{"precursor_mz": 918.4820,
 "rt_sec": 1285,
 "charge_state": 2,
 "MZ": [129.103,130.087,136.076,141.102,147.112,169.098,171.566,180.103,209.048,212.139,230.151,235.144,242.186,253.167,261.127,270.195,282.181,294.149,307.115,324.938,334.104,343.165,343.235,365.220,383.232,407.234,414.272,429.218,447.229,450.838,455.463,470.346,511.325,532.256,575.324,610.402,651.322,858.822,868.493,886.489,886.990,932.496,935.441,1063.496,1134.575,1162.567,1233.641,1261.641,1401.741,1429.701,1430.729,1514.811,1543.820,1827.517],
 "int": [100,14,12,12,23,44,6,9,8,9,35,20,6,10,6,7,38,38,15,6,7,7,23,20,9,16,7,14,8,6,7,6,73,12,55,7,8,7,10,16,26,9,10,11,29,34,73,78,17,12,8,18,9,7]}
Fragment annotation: 129.103 y1-18, 130.087 y1-17, 136.076 immonium Y, 147.112 y1, 230.151 y2-64, 253.167 b2-17, 270.195 b2, 282.181 internal-PAL, 294.149 y2, 343.235 y3-64, 407.234 y3, 414.272 y4-64, 429.218 internal-PALM(+15.99), 511.325 y5-64, 532.256 b8^2, 575.324 y5, 886.489 precursor-64^2, 886.990 precursor-64^2 M+1, 935.441 b7, 1063.496 b8, 1134.575 a9, 1162.567 b9, 1233.641 a10, 1261.641 b10, 1401.741 a12, 1429.701 b12
Leading candidate: LRDMYQQQVVPALM(+15.99)K
Reliability: 99%
PTMs: oxidation on M14; Molecular formula: C80H134N22O23S2; Matched intensity: 73%; Bond coverage: 8 of 14; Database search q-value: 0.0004; From protein: Large ribosomal subunit protein uL5 (rplE, A0A0K2G9J7); Protein's organism: Nitrospira moscoviensis; Measured neutral mass: 1834.949 Da; Order not shown by the fragments: L1-R2, D3-Q7, P11-A12

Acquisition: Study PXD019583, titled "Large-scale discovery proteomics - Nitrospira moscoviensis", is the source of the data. This sample is of Nitrospira moscoviensis origin. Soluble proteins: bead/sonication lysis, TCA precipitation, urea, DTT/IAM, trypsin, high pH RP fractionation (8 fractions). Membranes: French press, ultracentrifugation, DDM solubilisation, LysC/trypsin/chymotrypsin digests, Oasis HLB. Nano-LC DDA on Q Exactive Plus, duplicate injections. Sample conditions: strain: M-1; genome: NZ_CP011801.1; material: cells; medium: NOB mineral salts medium with nitrite; setting: membrane bioreactor, steady state; extract: membrane protein fraction (DDM solubilised). Proteins were subjected to digestion with trypsin.